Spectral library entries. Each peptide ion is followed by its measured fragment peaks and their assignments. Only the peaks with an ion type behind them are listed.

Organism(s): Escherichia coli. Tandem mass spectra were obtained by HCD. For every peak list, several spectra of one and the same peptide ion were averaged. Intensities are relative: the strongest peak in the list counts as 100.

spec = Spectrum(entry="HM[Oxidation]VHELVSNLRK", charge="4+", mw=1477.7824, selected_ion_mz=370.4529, peakList=[
    (102.055, 20, "imm E"),
    (110.072, 100, "imm H"),
    (112.087, 6, "imm R-NH3"),
    (129.102, 38, "y1-H2O"),
    (130.086, 24, "y1-NH3"),
    (147.113, 29, "y1"),
    (208.653, 5, "y3²⁺"),
    (221.104, 12, "b2-CH4SO"),
    (257.161, 4, "y4-NH3²⁺"),
    (261.118, 16, "b4²⁺"),
    (285.101, 8, "b2"),
    (286.187, 5, "y2-NH3"),
    (303.214, 16, "y2"),
    (309.190, 10, "y5²⁺"),
    (320.172, 11, "b3-CH4SO"),
    (325.639, 42, "b5²⁺"),
    (336.185, 7, "y11⁴⁺"),
    (354.453, 21, "precursor-CH4SO⁴⁺"),
    (354.704, 17, "precursor-CH4SO⁴⁺ iso1"),
    (358.725, 9, "y6²⁺"),
    (382.181, 27, "b6²⁺"),
    (384.170, 6, "b3"),
    (415.266, 6, "y7²⁺"),
    (416.298, 23, "y3"),
    (457.230, 9, "b4-CH4SO"),
    (470.783, 5, "y8-H2O²⁺"),
    (513.315, 13, "y4-NH3"),
    (521.228, 10, "b4"),
    (530.341, 12, "y4"),
    (586.271, 8, "b5-CH4SO"),
    (600.347, 14, "y5-NH3"),
    (617.373, 37, "y5"),
    (650.272, 12, "b5"),
    (716.440, 11, "y6")
])
Confidence: 0.99

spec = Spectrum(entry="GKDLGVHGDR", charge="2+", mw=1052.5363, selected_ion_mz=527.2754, peakList=[
    (175.120, 100, "y1"),
    (186.124, 30, "b2"),
    (301.150, 30, "b3"),
    (347.169, 20, "y3"),
    (484.228, 38, "y4"),
    (583.297, 15, "y5"),
    (640.318, 56, "y6"),
    (753.399, 36, "y7"),
    (868.426, 44, "y8")
])
Confidence: 0.99

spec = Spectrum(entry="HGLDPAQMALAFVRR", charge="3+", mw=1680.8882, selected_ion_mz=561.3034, peakList=[
    (120.081, 61, "imm F"),
    (167.093, 5, "a2"),
    (175.119, 40, "y1"),
    (195.088, 22, "b2"),
    (290.161, 8, "b3-H2O"),
    (297.156, 7, "int. PAQ"),
    (308.170, 5, "b3"),
    (326.172, 6, "int. LDP"),
    (423.198, 24, "b4"),
    (555.301, 5, "precursor-H2O³⁺"),
    (591.288, 7, "b6"),
    (621.846, 5, "y11-NH3²⁺"),
    (630.357, 100, "y11²⁺"),
    (687.870, 6, "y12²⁺"),
    (688.374, 7, "y12²⁺ iso1"),
    (719.345, 11, "b7"),
    (744.421, 11, "y13²⁺"),
    (744.913, 7, "y13²⁺ iso1"),
    (772.924, 28, "y14²⁺"),
    (773.424, 31, "y14²⁺ iso1"),
    (815.489, 7, "y7-NH3")
])
Confidence: 0.99

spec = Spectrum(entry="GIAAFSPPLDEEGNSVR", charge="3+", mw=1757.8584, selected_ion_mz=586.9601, peakList=[
    (120.081, 100, "imm F"),
    (143.118, 60, "a2"),
    (158.093, 17, "y1-NH3"),
    (171.112, 34, "b2"),
    (175.120, 91, "y1"),
    (242.150, 33, "b3"),
    (423.224, 21, "int. PPLD"),
    (515.258, 10, "y5-NH3"),
    (532.286, 48, "y5"),
    (558.273, 11, "y10²⁺"),
    (581.283, 52, "precursor-NH3³⁺"),
    (606.797, 48, "y11²⁺"),
    (661.324, 20, "y6"),
    (790.375, 15, "y7"),
    (905.401, 23, "y8"),
    (1115.533, 25, "y10"),
    (1212.606, 10, "y11")
])
Confidence: 0.99

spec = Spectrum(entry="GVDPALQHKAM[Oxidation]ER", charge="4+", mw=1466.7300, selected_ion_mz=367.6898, peakList=[
    (101.071, 7, "imm Q"),
    (102.055, 4, "imm E"),
    (110.072, 20, "imm H"),
    (112.087, 3, "imm R-NH3"),
    (129.102, 100, "a2"),
    (129.112, 2, "imm R"),
    (157.097, 12, "b2"),
    (158.093, 2, "y1-NH3"),
    (175.119, 17, "y1"),
    (284.123, 7, "int. DPA"),
    (304.162, 4, "y2"),
    (325.667, 5, "y5²⁺"),
    (387.202, 3, "y3-CH4SO"),
    (394.200, 9, "y6²⁺"),
    (399.544, 25, "y10³⁺"),
    (437.885, 4, "y11³⁺"),
    (449.221, 8, "y7-H2O²⁺"),
    (449.716, 8, "y7-NH3²⁺"),
    (458.228, 11, "y7²⁺"),
    (514.766, 12, "y8²⁺"),
    (518.287, 13, "y9-CH4SO²⁺"),
    (522.234, 8, "y4"),
    (523.231, 3, "y4 iso1"),
    (550.286, 27, "y9²⁺"),
    (598.814, 5, "y10²⁺"),
    (650.330, 5, "y5"),
    (787.393, 3, "y6")
])
Confidence: 0.99